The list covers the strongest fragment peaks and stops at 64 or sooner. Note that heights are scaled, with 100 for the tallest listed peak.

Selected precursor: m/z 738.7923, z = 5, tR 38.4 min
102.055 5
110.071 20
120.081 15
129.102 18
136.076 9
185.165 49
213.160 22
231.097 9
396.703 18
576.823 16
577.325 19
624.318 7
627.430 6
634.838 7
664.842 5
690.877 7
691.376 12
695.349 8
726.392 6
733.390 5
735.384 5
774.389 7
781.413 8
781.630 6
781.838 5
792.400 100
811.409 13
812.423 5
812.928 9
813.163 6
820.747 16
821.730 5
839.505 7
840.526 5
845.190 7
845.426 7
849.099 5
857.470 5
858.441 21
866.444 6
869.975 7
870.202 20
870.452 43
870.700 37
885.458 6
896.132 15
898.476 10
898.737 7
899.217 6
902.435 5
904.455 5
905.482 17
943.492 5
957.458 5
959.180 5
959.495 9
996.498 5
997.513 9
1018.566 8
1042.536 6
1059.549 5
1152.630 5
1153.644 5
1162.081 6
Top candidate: VLTEASTLGKTDTLEGFKENVIMGHLIPAGTGFSR, 60% or something unlisted, 40%
Precursor neutral mass: 3688.925 Da
Peak identities:
- imm E, 102.06
- imm H, 110.07
- imm F, 120.08
- a2, 185.17
- b2, 213.16
- y8²⁺, 396.70
- y6, 624.32
- y7, 695.35
- parent-NH3⁵⁺, 735.38
- y8-H2O, 774.39
- y8, 792.40
- y9, 905.48
- y10, 1018.57
- y30³⁺, 1059.55
Further peaks fit a co-eluting peptide: LGMHLAGTSQPEESISYFDEILDPSEPDPVRKK (5+, m/z 737.97): y5 627.43, y7 839.51, b10 996.50, y10 1152.63

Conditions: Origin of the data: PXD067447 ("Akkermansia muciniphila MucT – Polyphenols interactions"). The sample originates from Akkermansia muciniphila ATCC BAA-835. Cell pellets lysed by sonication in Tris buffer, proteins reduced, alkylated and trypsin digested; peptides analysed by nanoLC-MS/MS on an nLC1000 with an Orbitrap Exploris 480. Conditions of this sample: strain: MucT (ATCC BAA-835); material: cells; medium: basal medium; treatment: vehicle control; time: 12 h. Protease used: trypsin. Spectra were acquired by HCD fragmentation; the instrument was Orbitrap Exploris 480.